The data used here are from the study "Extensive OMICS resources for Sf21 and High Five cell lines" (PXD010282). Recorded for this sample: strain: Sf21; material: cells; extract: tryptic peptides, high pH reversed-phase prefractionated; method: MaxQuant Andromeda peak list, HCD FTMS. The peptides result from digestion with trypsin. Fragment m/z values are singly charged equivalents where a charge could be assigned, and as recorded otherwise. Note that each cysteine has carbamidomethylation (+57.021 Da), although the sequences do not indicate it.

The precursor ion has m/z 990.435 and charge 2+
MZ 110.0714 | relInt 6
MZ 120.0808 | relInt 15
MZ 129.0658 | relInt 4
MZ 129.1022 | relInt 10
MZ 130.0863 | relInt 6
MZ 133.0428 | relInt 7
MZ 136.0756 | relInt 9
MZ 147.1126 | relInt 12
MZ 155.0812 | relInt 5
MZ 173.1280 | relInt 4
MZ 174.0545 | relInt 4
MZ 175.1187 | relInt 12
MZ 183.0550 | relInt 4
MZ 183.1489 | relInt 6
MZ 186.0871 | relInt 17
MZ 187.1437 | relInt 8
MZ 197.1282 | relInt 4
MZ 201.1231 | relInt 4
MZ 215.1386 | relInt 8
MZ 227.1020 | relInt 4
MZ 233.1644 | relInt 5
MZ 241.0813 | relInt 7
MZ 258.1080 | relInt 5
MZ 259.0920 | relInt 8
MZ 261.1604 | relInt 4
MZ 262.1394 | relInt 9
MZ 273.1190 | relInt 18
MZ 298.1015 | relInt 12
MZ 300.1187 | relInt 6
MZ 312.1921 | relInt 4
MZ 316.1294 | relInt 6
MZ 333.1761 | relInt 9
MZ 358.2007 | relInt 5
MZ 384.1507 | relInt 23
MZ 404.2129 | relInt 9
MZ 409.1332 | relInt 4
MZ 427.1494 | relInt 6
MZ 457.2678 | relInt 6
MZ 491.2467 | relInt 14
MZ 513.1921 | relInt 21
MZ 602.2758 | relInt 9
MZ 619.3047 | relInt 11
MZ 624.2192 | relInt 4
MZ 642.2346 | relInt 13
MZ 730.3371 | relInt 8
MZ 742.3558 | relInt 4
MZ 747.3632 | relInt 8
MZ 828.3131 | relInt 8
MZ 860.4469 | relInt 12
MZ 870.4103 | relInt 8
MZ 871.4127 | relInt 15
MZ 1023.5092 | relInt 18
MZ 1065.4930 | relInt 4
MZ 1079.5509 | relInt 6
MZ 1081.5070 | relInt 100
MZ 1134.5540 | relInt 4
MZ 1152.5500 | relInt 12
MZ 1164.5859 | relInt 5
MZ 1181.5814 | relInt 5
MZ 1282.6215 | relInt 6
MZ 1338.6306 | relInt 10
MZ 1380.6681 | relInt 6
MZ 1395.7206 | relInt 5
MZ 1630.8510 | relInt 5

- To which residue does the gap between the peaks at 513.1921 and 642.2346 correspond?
  A gap of 129.0425 fits glutamate (E), residue mass 129.0426.

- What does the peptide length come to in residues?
  Length: 17 residues.

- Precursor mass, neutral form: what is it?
  1978.855 Da, the result of (m/z minus 1.00728) times 2.

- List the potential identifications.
    [-17.0265]-QSGQEEWEYLQQSAADK (99%)

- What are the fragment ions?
  384.1507 -> b4, 513.1921 -> b5, 273.1190 -> internal SGQ, 1023.5092 -> y9, 491.2467 -> y5, 642.2346 -> b6, 147.1126 -> y1, 860.4469 -> y8, 1152.5500 -> y10, 619.3047 -> y6, 1338.6306 -> y11, 129.1022 -> y1-18, 262.1394 -> y2, 136.0756 -> Y immonium, 404.2129 -> y4, 333.1761 -> y3, 602.2758 -> y6-17, 747.3632 -> y7, 730.3371 -> y7-17, 828.3131 -> b7, 130.0863 -> y1-17, 258.1080 -> internal AAD, 624.2192 -> b6-18

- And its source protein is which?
  Ankyrin-3 isoform X1 (LOC118280717, A0A9R0DXM4, Spodoptera frugiperda), residues 2438 to 2454; it is shared, with other genes numbering 1.